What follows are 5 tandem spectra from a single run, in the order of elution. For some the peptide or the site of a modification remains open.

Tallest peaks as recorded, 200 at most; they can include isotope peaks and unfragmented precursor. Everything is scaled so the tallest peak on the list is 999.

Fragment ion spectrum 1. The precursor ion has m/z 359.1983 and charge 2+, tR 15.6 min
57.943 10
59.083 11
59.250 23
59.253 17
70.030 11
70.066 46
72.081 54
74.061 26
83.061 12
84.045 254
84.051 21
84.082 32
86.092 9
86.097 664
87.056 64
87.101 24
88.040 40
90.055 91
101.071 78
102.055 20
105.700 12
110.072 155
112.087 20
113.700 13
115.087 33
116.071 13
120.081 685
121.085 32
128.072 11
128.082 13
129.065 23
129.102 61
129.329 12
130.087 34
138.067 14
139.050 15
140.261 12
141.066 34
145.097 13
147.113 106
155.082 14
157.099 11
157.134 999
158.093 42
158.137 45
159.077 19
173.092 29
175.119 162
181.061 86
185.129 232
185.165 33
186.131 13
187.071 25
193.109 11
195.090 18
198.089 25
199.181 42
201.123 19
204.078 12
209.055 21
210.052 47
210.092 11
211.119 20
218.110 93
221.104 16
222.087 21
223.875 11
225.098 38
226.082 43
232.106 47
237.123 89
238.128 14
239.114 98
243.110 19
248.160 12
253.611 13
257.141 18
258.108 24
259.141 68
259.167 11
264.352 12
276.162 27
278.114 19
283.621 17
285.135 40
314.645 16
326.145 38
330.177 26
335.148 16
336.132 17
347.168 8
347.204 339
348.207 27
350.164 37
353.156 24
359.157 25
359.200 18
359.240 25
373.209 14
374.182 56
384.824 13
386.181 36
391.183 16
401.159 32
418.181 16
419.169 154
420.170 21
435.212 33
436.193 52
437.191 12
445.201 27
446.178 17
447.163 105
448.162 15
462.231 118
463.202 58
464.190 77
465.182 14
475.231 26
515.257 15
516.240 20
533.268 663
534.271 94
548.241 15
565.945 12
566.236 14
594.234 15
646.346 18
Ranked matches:
1. AIADATR | confident, 98%
Modifications: none
Monoisotopic mass: 716.3817 Da
Peak labels: 74.06 = T immonium, 86.10 = L/I immonium, 87.10 = L/I immonium isotope, 88.04 = D immonium, 112.09 = R-NH3 immonium, 145.10 = AT-CO internal, 155.08 = AT-H2O internal, 157.13 = a2, 158.09 = y1-NH3, 158.14 = a2 isotope, 159.08 = AD-CO internal, 173.09 = AT internal, 175.12 = y1, 185.13 = b2, 186.13 = b2 isotope, 187.07 = AD internal, 258.11 = ADA internal, 259.14 = y2-NH3, 330.18 = y3-NH3, 347.20 = y3, 348.21 = y3 isotope, 359.16 = ADAT internal, 359.20 = precursor++, 445.20 = y4-NH3, 462.23 = y4, 515.26 = y5-H2O, 516.24 = y5-NH3, 533.27 = y5, 534.27 = y5 isotope, 646.35 = y6

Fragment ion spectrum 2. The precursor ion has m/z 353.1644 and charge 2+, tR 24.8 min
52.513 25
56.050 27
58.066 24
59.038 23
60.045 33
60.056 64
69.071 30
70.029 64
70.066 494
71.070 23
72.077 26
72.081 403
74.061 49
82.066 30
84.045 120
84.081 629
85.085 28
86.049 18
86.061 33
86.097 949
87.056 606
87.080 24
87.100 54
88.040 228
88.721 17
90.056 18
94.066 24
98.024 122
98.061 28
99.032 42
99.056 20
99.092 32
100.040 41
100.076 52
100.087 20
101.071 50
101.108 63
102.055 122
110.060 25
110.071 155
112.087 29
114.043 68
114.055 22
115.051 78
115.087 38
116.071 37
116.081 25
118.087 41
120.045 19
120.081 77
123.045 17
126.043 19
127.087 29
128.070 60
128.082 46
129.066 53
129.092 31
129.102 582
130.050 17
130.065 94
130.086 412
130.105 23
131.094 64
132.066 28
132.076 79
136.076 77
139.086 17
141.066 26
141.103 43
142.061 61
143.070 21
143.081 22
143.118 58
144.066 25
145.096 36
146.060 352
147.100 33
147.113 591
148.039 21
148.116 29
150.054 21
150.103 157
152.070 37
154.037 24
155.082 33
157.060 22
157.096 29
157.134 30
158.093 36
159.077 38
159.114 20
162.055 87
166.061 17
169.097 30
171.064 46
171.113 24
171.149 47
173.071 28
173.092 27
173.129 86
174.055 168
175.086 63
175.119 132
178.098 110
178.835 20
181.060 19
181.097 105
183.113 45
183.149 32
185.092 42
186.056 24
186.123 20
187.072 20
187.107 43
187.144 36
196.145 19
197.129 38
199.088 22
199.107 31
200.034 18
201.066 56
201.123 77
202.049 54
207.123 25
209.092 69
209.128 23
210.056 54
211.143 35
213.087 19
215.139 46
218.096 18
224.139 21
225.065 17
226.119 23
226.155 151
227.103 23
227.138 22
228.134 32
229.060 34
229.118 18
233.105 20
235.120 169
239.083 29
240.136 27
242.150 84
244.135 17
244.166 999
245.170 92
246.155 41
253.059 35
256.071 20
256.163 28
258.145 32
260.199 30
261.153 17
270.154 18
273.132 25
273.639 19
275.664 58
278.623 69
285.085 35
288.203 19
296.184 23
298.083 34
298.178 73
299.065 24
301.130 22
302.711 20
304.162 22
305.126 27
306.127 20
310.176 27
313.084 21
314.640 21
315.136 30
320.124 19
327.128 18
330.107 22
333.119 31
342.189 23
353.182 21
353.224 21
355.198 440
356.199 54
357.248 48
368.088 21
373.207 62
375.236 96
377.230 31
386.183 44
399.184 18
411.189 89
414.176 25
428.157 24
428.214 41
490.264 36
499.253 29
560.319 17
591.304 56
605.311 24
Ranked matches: unidentified

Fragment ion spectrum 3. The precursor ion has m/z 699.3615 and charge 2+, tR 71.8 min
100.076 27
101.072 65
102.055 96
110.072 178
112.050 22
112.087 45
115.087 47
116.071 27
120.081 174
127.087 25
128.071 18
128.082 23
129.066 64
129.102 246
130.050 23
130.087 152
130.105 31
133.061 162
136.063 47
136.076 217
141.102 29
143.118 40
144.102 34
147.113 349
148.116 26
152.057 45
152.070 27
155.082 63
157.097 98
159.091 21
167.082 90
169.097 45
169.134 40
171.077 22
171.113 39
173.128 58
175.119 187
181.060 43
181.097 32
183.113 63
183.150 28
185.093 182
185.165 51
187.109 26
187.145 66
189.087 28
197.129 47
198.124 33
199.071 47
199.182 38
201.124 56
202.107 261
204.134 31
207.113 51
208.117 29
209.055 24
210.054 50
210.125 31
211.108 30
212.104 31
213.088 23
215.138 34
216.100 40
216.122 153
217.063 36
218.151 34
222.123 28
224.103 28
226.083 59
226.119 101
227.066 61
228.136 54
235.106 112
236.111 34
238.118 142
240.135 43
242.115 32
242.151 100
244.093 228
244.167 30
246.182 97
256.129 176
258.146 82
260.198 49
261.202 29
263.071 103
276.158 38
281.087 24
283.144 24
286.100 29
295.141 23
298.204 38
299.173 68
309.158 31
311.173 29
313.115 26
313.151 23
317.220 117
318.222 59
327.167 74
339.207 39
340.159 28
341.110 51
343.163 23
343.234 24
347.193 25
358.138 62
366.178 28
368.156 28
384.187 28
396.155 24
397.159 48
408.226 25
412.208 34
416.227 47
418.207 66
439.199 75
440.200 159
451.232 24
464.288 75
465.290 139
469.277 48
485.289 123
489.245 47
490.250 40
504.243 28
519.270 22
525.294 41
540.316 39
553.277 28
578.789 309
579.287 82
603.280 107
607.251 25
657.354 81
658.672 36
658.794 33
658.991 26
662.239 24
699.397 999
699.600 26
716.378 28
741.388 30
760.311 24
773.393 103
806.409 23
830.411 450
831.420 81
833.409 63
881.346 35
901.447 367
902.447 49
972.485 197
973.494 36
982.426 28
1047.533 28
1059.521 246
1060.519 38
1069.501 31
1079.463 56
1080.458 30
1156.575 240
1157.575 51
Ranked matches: unassigned

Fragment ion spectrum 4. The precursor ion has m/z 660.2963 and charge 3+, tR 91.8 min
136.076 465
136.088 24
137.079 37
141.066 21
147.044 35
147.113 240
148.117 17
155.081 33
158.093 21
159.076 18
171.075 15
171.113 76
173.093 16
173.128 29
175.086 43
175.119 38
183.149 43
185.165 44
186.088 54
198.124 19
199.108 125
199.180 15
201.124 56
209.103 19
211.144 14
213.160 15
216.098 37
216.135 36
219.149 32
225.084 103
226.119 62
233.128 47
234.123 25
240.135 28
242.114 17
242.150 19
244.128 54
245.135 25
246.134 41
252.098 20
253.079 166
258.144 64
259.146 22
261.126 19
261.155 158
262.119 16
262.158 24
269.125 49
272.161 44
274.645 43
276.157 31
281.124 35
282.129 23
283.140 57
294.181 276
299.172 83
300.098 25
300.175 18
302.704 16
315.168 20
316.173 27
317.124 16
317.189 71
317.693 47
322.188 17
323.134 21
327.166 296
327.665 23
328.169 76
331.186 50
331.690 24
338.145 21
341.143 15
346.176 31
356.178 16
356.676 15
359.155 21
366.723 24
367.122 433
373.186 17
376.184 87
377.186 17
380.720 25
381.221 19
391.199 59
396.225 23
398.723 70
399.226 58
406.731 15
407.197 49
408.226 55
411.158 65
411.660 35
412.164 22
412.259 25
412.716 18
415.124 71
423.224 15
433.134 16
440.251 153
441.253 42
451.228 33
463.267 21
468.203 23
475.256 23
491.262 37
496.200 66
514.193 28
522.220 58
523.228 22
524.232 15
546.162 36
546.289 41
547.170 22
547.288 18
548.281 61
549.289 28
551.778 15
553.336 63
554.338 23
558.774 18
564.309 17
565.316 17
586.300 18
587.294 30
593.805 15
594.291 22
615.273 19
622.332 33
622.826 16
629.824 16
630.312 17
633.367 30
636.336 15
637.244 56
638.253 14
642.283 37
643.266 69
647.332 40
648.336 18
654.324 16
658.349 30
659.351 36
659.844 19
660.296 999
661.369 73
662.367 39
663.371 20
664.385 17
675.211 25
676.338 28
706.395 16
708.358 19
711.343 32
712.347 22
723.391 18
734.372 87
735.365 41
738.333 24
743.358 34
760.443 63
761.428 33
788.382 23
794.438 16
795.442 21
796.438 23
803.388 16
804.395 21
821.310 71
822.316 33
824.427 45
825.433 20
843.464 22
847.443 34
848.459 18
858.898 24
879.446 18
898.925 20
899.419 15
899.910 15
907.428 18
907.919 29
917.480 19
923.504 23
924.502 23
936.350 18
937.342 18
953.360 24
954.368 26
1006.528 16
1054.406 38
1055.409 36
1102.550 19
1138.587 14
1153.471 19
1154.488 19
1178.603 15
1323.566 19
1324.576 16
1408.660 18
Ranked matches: unknown

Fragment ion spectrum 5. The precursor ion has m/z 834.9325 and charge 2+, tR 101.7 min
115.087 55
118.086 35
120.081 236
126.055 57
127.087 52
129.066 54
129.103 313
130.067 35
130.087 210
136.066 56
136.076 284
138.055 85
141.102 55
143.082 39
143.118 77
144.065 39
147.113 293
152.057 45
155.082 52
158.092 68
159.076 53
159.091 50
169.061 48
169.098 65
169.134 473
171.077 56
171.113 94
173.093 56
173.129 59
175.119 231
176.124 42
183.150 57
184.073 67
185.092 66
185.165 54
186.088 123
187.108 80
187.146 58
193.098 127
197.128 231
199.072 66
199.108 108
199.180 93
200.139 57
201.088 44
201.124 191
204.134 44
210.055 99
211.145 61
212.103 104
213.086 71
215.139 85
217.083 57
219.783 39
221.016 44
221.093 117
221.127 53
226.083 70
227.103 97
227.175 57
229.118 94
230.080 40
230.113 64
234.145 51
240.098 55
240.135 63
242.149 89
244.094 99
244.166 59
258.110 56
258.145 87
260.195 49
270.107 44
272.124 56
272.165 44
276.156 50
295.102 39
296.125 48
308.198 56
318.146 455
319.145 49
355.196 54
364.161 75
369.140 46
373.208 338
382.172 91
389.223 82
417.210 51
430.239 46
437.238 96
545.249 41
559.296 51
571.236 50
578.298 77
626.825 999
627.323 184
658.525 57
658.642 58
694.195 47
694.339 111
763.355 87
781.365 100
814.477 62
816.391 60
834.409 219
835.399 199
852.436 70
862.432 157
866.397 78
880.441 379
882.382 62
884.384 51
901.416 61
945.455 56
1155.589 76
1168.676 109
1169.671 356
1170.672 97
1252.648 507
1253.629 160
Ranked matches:
1. GYPVPPIEQESVPEK | fairly confident, 90%
Modifications: none
Monoisotopic mass: 1667.8407 Da
Protein's organism: Caenorhabditis elegans
Peak labels: 129.10 = y1-H2O, 130.09 = y1-NH3, 136.08 = Y immonium, 147.11 = y1, 193.10 = a2, 221.09 = b2, 258.15 = y2-H2O, 276.16 = y2, 308.20 = PPI internal, 318.15 = b3, 355.20 = y3-H2O, 373.21 = y3, 417.21 = b4, 437.24 = PPIE internal, 578.30 = y10++, 626.83 = y11++, 627.32 = y11++ isotope, 694.34 = PPIEQE internal, 945.46 = y8, 1155.59 = y10, 1252.65 = y11

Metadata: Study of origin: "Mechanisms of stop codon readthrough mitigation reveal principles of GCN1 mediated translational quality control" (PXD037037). Species listed for the study: Caenorhabditis elegans and Homo sapiens. Proteolysis was carried out with trypsin. MS2 spectra: HCD, acquired on Q Exactive HF.